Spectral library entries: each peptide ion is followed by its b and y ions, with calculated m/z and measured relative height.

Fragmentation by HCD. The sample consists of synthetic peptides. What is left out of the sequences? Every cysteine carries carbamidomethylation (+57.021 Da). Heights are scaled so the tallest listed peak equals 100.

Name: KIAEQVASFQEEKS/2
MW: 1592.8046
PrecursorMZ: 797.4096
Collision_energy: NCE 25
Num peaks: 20
234.145 93 y2+
242.186 18 b2+
363.187 41 y3+
442.266 30 b4+
492.230 30 y4+
570.325 23 b5+
669.393 64 b6+
740.430 53 b7+
744.888 31 b13++
767.357 27 y6+
827.462 30 b8+
854.389 37 y7+
925.426 100 y8+
974.531 36 b9+
1024.495 36 y9+
1102.589 26 b10+
1152.553 35 y10+
1281.596 22 y11+
1352.633 56 y12+
1360.674 60 b12+

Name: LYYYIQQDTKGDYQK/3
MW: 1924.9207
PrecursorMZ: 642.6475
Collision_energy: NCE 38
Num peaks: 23
147.113 38 y1+
275.171 15 y2+
277.155 100 b2+
369.693 2 y6++
420.217 6 y7++
438.235 34 y3+
440.218 19 b3+
477.730 1 y8++
541.759 3 y9++
553.262 10 y4+
603.281 2 b4+
605.789 9 y10++
610.283 48 y5+
662.331 8 y11++
738.378 16 y6+
743.862 4 y12++
825.394 2 y13++
839.426 28 y7+
954.453 26 y8+
1082.511 19 y9+
1210.570 11 y10+
1323.654 8 y11+
1486.717 2 y12+

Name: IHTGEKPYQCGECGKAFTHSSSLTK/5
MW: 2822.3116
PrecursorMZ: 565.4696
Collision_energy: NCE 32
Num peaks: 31
147.113 29 y1+
248.160 25 y2+
251.150 100 b2+
352.198 13 b3+
361.245 5 y3+
380.203 11 y7++
430.727 4 y8++
448.277 10 y4+
475.238 12 y13+++
504.261 4 y9++
518.252 3 y14+++
535.309 21 y5+
537.259 4 y15+++
538.262 6 b5+
539.780 12 y10++
590.603 13 y16+++
622.341 56 y6+
632.338 12 y12++
633.289 10 y17+++
636.296 10 b11++
700.817 6 b12++
712.354 23 y13++
719.995 25 y19+++
759.400 12 y7+
776.875 5 y14++
805.386 20 y15++
824.714 6 y22+++
858.397 5 y23+++
860.447 8 y8+
885.401 21 y16++
1078.553 8 y10+

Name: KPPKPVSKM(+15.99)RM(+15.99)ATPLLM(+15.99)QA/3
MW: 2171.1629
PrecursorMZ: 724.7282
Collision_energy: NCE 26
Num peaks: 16
218.114 45 y2+
226.155 17 b2+
323.208 4 b3+
365.149 41 y3+
451.303 2 b4+
478.233 10 y4+
688.370 20 y6+
692.384 9 b12++
742.907 38 b13++
791.434 4 b14++
847.976 49 b15++
861.441 6 y15++
904.518 100 b16++
974.015 25 y17++
978.036 93 b17++
1022.541 7 y18++

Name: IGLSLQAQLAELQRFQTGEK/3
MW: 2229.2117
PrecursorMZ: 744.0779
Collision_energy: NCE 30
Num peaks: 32
147.113 8 y1+
171.113 35 b2+
276.155 2 y2+
284.197 19 b3+
333.177 10 y3+
371.229 26 b4+
434.225 15 y4+
484.313 5 b5+
497.259 1 y8++
553.801 5 y9++
562.283 4 y5+
612.372 3 b6+
618.323 6 y10++
653.841 17 y11++
683.409 2 b7+
709.352 4 y6+
710.383 20 y12++
774.412 35 y13++
809.931 98 y14++
865.453 40 y7+
873.960 95 y15++
930.502 50 y16++
974.018 100 y17++
1030.560 15 y18++
1042.560 1 b19++
1059.071 60 y19++
1106.595 6 y9+
1235.638 7 y10+
1306.675 10 y11+
1419.759 6 y12+
1547.818 2 y13+
1618.855 3 y14+

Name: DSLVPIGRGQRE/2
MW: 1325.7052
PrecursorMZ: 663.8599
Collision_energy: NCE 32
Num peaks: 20
148.060 1 y1+
203.066 4 b2+
304.162 1 y2+
316.150 20 b3+
351.686 1 y6++
415.219 4 b4+
432.220 1 y3+
456.754 15 y8++
489.242 3 y4+
506.288 5 y9++
512.271 1 b5+
562.830 3 y10++
590.333 8 b11++
606.346 100 y11++
702.364 1 y6+
815.448 1 y7+
838.478 1 b8+
912.501 13 y8+
1011.569 1 y9+
1023.558 1 b10+

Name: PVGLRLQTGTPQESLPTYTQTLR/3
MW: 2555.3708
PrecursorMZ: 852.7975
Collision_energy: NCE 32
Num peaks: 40
175.119 4 y1+
197.128 4 b2+
254.150 2 b3+
288.203 1 y2+
367.234 1 b4+
389.251 2 y3+
433.266 1 b8++
441.738 1 y7++
461.777 1 b9++
490.264 15 y8++
512.301 4 b10++
517.309 2 y4+
523.335 2 b5+
546.806 1 y9++
560.827 2 b11++
618.357 6 y5+
624.857 5 b12++
636.419 1 b6+
689.378 5 b13++
732.894 3 b14++
764.478 5 b7+
767.399 2 y13++
781.420 9 y6+
789.436 1 b15++
865.525 3 b8+
882.468 9 y7+
922.547 5 b9+
979.521 100 y8+
1023.595 35 b10+
1092.605 6 y9+
1179.637 9 y10+
1180.632 8 y21++
1230.166 1 y22++
1248.706 2 b12+
1308.679 6 y11+
1377.749 1 b13+
1436.738 2 y12+
1464.781 1 b14+
1533.791 2 y13+
1577.865 3 b15+

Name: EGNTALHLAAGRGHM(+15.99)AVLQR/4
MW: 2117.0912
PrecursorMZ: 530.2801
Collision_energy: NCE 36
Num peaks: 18
175.119 18 y1+
187.071 3 b2+
303.178 7 y2+
416.262 28 y3+
511.612 45 y14+++
515.330 21 y4+
549.307 8 y15+++
570.806 11 y10++
572.986 9 y16+++
586.367 17 y5+
606.325 37 y11++
606.669 9 y17+++
641.844 100 y12++
663.690 3 y19+++
698.385 89 y13++
733.403 3 y6+
766.915 24 y14++
823.457 4 y15++

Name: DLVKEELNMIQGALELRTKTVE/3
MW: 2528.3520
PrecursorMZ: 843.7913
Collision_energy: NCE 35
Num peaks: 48
148.060 23 y1+
229.118 100 b2+
247.129 24 y2+
328.187 25 b3+
348.177 7 y3+
357.687 1 b6++
367.214 2 y6++
414.229 2 b7++
423.756 8 y7++
456.282 4 b4+
471.251 30 b8++
476.271 6 y4+
488.277 4 y8++
536.771 19 b9++
544.819 11 y9++
577.319 7 y5+
580.338 7 y10++
585.324 19 b5+
593.313 7 b10++
608.848 21 y11++
657.342 4 b11++
672.878 22 y12++
685.853 24 b12++
714.367 23 b6+
721.371 3 b13++
729.420 19 y13++
733.420 16 y6+
777.913 2 b14++
794.940 7 y14++
827.451 22 b7+
846.504 29 y7+
851.961 12 y15++
908.503 12 y16++
941.494 53 b8+
973.025 13 y17++
975.547 25 y8+
977.027 2 b17++
1037.546 30 y18++
1072.534 35 b9+
1088.631 26 y9+
1091.599 8 b19++
1101.594 30 y19++
1142.122 3 b20++
1151.128 5 y20++
1159.668 13 y10+
1185.618 9 b10+
1216.690 57 y11+
1344.748 27 y12+

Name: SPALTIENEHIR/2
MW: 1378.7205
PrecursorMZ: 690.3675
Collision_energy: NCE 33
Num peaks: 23
175.119 15 y1+
185.092 35 b2+
256.129 88 b3+
288.203 6 y2+
369.213 16 b4+
425.262 13 y3+
455.741 2 y7++
470.261 8 b5+
506.265 4 y8++
554.305 5 y4+
562.807 6 y9++
583.345 1 b6+
598.325 2 y10++
646.852 8 y11++
668.347 21 y5+
712.388 1 b7+
797.390 43 y6+
910.474 49 y7+
1011.522 100 y8+
1092.532 1 b10+
1124.606 31 y9+
1195.643 26 y10+
1205.616 1 b11+

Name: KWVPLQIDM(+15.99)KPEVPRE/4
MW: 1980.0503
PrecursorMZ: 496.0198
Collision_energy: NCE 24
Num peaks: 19
148.060 100 y1+
256.155 1 b4++
312.697 2 b5++
315.166 4 y5++
376.726 6 b6++
401.214 3 y3+
410.545 4 y10+++
414.250 17 b3+
453.231 3 y11+++
490.926 1 y12+++
501.258 6 y8++
511.303 18 b4+
523.276 4 y13+++
558.771 21 y9++
615.313 47 y10++
624.387 15 b5+
679.343 16 y11++
726.378 5 y6+
752.445 6 b6+

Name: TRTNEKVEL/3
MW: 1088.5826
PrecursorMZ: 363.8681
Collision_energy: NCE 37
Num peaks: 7
132.102 92 y1+
258.156 37 b2+
415.230 14 b7++
473.247 62 b4+
602.289 100 b5+
730.384 37 b6+
731.393 22 y6+

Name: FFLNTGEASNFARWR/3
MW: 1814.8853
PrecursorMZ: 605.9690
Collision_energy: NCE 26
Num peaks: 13
175.119 1 y1+
295.144 28 b2+
408.228 3 b3+
468.744 1 y7++
504.262 4 y8++
522.271 1 b4+
568.783 1 y9++
597.294 18 y10++
623.319 1 b5+
647.818 18 y11++
704.839 52 y12++
761.381 100 y13++
834.916 15 y14++